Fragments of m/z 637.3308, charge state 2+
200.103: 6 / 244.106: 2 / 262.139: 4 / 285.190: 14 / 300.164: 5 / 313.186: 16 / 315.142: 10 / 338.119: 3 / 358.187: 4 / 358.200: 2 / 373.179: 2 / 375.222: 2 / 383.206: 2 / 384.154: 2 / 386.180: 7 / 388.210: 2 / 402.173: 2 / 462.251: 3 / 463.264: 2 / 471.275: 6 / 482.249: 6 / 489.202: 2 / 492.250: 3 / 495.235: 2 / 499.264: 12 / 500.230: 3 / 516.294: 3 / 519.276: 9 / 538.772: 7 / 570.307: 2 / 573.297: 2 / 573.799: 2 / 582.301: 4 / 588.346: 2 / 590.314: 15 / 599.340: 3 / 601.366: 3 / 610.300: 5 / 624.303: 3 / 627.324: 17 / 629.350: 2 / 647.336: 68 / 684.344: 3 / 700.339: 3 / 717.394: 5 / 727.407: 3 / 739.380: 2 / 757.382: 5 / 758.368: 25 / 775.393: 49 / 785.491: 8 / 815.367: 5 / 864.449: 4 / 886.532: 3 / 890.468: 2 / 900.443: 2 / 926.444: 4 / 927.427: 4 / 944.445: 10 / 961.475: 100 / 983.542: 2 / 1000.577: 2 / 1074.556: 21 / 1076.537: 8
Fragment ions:
  262.139 y2+
  375.222 y3+
  462.251 y4+
  519.276 y5+
  590.314 y6+
  647.336 y7+
  775.393 y8+
  961.475 y9+
  1074.556 y10+
  573.297 y11++
  200.103 b3+
  313.186 b4+
  499.264 b5+
  627.324 b6+
  684.344 b7+
  358.200 y3-NH3+
  757.382 y8-H2O+
  758.368 y8-NH3+
  944.445 y9-NH3+
  610.300 b6-NH3+
  285.190 a4+
  315.142 internal WQ
  573.799 y11++ 13C
Sequence: GAAIWQGAGSIDK
Estimated confidence: 0.99
Alternatives: nothing close
Calculated monoisotopic mass: 1272.6463 Da
Precursor error: +0.6 ppm
Explained intensity: 74%
Bond coverage: 10 of 12
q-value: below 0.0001
Protein: Uncharacterized protein (CCNA_02219, A0A0H3C9A3)
Residues: 115-127
Measured neutral mass: 1272.647 Da
Stretches of unproven order: G1-A2, D12-K13

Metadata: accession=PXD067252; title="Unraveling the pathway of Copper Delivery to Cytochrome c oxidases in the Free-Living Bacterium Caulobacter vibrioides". This one is from Caulobacter vibrioides NA1000. Proteins were subjected to digestion with trypsin. Spectra from timsTOF Pro.